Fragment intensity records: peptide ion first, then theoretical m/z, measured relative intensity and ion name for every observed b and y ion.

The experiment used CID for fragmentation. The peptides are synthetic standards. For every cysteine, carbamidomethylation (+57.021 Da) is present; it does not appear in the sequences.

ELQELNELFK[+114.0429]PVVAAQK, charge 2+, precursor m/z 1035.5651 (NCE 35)
346.208	5	y3
371.193	3	b3
417.246	19	y4
500.235	3	b4
516.314	11	y5
613.319	5	b5
615.382	3	y6
712.435	100	y7
727.362	4	b6
728.378	4	b11^2
729.409	3	y12^2
785.951	4	y13^2
827.446	2	b13^2
850.473	7	y14^2
856.405	9	b7
914.502	3	y15^2
954.573	52	y8
969.489	14	b8
971.044	8	y16^2
1101.641	46	y9
1116.557	15	b9
1214.726	28	y10
1343.768	16	y11
1358.695	21	b10
1457.811	24	y12
1554.816	3	b12
1570.895	5	y13
1653.885	7	b13
1699.938	2	y14
1724.922	3	b14
1795.959	2	b15

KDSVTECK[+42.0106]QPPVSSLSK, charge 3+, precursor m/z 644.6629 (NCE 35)
234.145	1	y2
244.129	2	b2
331.161	1	b3
347.229	1	y3
359.211	4	y7^2
407.737	59	y8^2
410.679	1	b7^2
430.230	8	b4
434.261	2	y4
471.766	2	y9^2
495.732	11	b8^2
521.293	5	y5
531.277	5	b5
556.819	6	y10^2
559.761	54	b9^2
608.287	11	b10^2
620.361	4	y6
636.834	16	y11^2
660.320	6	b6
701.356	4	y12^2
706.348	3	b12^2
717.414	12	y7
749.864	1	b13^2
751.880	7	y13^2
793.380	2	b14^2
801.414	2	y14^2
814.467	100	y8
820.351	4	b7
844.930	3	y15^2
849.922	1	b15^2
893.438	1	b16^2
902.443	1	y16^2
942.525	8	y9
990.456	7	b8
1118.515	24	b9

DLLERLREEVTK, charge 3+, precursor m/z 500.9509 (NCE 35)
147.113	3	y1
229.118	5	b2
248.160	3	y2
342.202	3	b3
347.229	6	y3
437.753	3	y7^2
448.769	3	b7^2
476.271	5	y4
513.291	6	b8^2
515.804	17	y8^2
577.812	35	b9^2
580.325	3	y9^2
605.314	2	y5
627.346	50	b5
636.867	14	y10^2
677.870	100	b11^2

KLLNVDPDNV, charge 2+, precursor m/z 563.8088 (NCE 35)
232.129	9	y2
242.186	3	b2
347.156	3	y3
355.270	17	b3
444.209	73	y4
448.248	6	b8^2
469.313	9	b4
505.269	67	b9^2
568.382	33	b5
658.304	7	y6
683.409	100	b6
772.347	15	y7
780.461	2	b7
885.431	5	y8
895.488	23	b8
1009.531	19	b9

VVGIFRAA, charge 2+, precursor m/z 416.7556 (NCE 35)
199.144	32	b2
256.166	5	b3
317.193	4	y3
336.713	3	b6^2
367.221	3	y7^2
369.250	21	b4
372.232	11	b7^2
464.262	32	y4
516.318	2	b5
577.346	3	y5
634.367	100	y6
672.419	2	b6
733.436	2	y7
743.456	1	b7

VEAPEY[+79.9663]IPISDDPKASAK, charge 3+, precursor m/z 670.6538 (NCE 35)
229.118	9	b2
300.155	9	b3
301.187	3	y6^2
459.730	2	y9^2
564.798	5	y11^2
601.367	5	y6
621.340	2	y12^2
716.394	1	y7
742.855	2	y13^2
769.280	1	b6
807.377	4	y14^2
855.903	100	y15^2
882.365	7	b7
891.422	56	y16^2
918.453	2	y9
955.943	2	y17^2
1128.589	3	y11

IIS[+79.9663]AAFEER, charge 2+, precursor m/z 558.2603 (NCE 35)
175.119	4	y1
227.175	26	b2
304.162	15	y2
361.677	1	y6^2
394.174	13	b3
433.204	20	y3
445.176	3	y7^2
465.211	25	b4
501.718	28	y8^2
536.248	16	b5
580.273	46	y4
651.310	32	y5
683.316	2	b6
722.347	16	y6
812.359	3	b7
889.345	100	y7
941.402	2	b8
1002.429	4	y8

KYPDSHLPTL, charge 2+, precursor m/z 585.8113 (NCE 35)
233.150	6	y2
292.166	18	b2
330.202	70	y3
364.672	1	b6^2
421.214	3	b7^2
440.232	3	y8^2
443.286	13	y4
469.740	7	b8^2
504.245	16	b4
520.264	27	b9^2
521.764	14	y9^2
667.377	16	y6
728.336	12	b6
782.404	2	y7
841.420	100	b7
879.457	71	y8
1042.520	22	y9

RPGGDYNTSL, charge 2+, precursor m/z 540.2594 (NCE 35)
219.134	18	y2
254.161	6	b2
320.182	4	y3
380.672	2	b7^2
431.196	23	b8^2
434.225	2	y4
474.712	100	b9^2
483.231	4	b5
646.294	4	b6
760.337	12	b7
826.358	3	y8
861.385	41	b8
948.417	15	b9

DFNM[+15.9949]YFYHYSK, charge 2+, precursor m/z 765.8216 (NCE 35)
234.145	9	y2
263.103	7	b2
349.169	10	y5^2
377.146	16	b3
397.208	40	y3
504.235	2	y7^2
524.181	22	b4
534.267	50	y4
567.721	3	b8^2
577.752	11	y8^2
634.774	99	y9^2
649.253	2	b9^2
687.244	15	b5
692.769	3	b10^2
697.330	75	y5
708.308	100	y10^2
834.313	15	b6
844.399	86	y6
997.376	15	b7
1007.462	93	y7
1134.435	41	b8
1154.498	31	y8
1268.541	18	y9
1297.498	36	b9
1384.530	20	b10

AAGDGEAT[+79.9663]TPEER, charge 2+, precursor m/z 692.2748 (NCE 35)
304.162	15	y2
315.130	12	b4
372.151	2	b5
433.204	2	y3
442.181	1	y7^2
501.194	15	b6
530.257	100	y4
535.214	4	y9^2
572.231	27	b7
592.727	5	y10^2
621.238	43	y11^2
631.305	34	y5
656.756	9	y12^2
753.245	1	b8
812.319	18	y6
854.293	8	b9
883.356	29	y7
1012.398	3	y8
1069.420	20	y9
1080.388	4	b11
1184.447	1	y10
1209.431	2	b12
1241.468	2	y11